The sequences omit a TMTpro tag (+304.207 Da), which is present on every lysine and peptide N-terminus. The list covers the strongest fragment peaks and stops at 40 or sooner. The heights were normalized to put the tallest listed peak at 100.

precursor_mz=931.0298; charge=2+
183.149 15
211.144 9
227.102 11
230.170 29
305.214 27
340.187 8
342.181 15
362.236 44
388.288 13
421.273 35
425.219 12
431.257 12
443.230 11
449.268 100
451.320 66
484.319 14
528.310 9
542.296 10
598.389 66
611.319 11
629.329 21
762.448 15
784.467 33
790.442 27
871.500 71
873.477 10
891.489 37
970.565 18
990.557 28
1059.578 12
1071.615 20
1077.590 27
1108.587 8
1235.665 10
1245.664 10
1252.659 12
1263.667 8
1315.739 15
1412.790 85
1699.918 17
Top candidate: GSPPFTVSWFK
Probability: 0.99
Also possible: n/a
Error: +1.0 ppm; Explained intensity: 83%; Bond coverage: 9 of 10; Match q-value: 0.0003; Taxon: Mus musculus; Observed mass: 1860.045 Da; Residues whose order the peaks leave open: P4-F5
Fragment annotation: 305.214: whole tag | 342.181: int. PPF | 362.236: b1 | 421.273: a2 | 431.257: b2-H2O | 443.230: int. PPFT | 449.268: b2 | 451.320: y1 | 528.310: b3-H2O | 542.296: int. PPFTV | 598.389: y2 | 629.329: int. PPFTVS | 762.448: a5 | 784.467: y3 | 790.442: b5 | 871.500: y4 | 873.477: b6-H2O | 891.489: b6 | 970.565: y5 | 990.557: b7 | 1059.578: b8-H2O | 1071.615: y6 | 1077.590: b8 | 1245.664: b9-H2O | 1263.667: b9 | 1315.739: y8 | 1412.790: y9

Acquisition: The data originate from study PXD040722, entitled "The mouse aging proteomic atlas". The sample analysed here came from Mus musculus. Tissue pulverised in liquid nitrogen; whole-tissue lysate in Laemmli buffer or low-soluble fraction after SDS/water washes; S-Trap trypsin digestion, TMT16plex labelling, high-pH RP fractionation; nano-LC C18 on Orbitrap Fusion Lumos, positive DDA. Sample conditions: strain: C57BL/6J; genotype: wild type; mixed in run: ages 6, 15, 24 and 30 months. Protease: trypsin. Acquired on Orbitrap Fusion Lumos.